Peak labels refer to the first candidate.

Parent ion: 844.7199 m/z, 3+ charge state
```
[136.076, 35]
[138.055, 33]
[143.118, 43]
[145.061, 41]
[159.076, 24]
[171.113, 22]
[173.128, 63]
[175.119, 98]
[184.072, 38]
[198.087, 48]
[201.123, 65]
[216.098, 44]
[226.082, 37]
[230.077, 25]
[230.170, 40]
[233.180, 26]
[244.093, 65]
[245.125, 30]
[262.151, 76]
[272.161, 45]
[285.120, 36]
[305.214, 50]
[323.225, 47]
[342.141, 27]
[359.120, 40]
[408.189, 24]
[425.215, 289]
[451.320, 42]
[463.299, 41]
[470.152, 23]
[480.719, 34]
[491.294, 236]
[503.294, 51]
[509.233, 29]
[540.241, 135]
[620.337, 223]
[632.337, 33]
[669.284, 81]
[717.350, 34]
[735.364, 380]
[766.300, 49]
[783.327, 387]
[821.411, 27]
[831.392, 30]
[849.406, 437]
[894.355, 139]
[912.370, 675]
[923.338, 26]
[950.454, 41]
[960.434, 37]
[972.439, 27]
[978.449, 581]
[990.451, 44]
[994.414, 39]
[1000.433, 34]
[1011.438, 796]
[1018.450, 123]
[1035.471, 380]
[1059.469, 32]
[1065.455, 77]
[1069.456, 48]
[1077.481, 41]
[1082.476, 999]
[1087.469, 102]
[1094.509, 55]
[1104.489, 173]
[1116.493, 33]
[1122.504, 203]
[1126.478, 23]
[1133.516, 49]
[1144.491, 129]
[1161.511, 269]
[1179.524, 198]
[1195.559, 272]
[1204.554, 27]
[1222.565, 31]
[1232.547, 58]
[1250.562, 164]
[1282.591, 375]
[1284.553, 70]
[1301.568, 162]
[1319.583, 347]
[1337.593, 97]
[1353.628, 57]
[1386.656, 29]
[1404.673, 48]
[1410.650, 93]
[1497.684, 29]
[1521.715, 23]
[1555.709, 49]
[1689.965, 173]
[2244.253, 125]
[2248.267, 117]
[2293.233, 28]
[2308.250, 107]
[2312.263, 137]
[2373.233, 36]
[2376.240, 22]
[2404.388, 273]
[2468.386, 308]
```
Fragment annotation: 136.076 immonium Y | 143.118 AV-CO internal | 145.061 GS internal | 159.076 AS internal | 171.113 AV internal | 173.128 SL-CO internal | 175.119 y1 | 198.087 SGA-H2O internal | 201.123 SL internal | 216.098 SGA internal | 226.082 NE-H2O internal | 230.077 DN internal | 244.093 NE internal | 245.125 y2-NH3 | 262.151 y2 | 272.161 ASL internal | 305.214 whole tag | 359.120 EDN internal | 408.189 y3-NH3 | 425.215 y3 | 463.299 a1 | 491.294 b1 | 540.241 y4 | 620.337 b2 | 669.284 y5 | 717.350 b3-H2O | 735.364 b3 | 766.300 y6-NH3 | 783.327 y6 | 821.411 a4 | 831.392 b4-H2O | 849.406 b4 | 894.355 y7-H2O | 912.370 y7 | 950.454 a5 | 960.434 b5-H2O | 978.449 b5 | 994.414 y8-NH3 | 1011.438 y8 | 1018.450 b6-NH3 | 1035.471 b6 | 1065.455 y9-NH3 | 1082.476 y9 | 1094.509 a7 | 1104.489 b7-H2O | 1122.504 b7 | 1161.511 b8-H2O | 1179.524 b8 | 1195.559 y10 | 1222.565 a9 | 1232.547 b9-H2O | 1250.562 b9 | 1282.591 y11 | 1319.583 b10-H2O | 1337.593 b10 | 1353.628 y12 | 1410.650 y13 | 1497.684 y14 | 1521.715 b12
Interpretation: [TMTpro]-WEDNEGSGASLAVENEDYSR - 99%
Elemental formula: C100[13C]7H159N27[15N]2O42; Calculated mass: 2531.1373 Da; Intensity explained: 78%; Measured neutral mass: 2531.138 Da; Stretches of unproven order: none

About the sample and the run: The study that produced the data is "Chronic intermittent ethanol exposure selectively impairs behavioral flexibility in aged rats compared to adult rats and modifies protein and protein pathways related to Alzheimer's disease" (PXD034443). The sample under study is from Rattus norvegicus. Recorded for this sample: material: hippocampus; time: aged (70 weeks old at start); tmt mix: ethanol gavage and water gavage rats; fraction: 5. Protein digestion was performed with trypsin. Analysis was carried out on Q Exactive HF.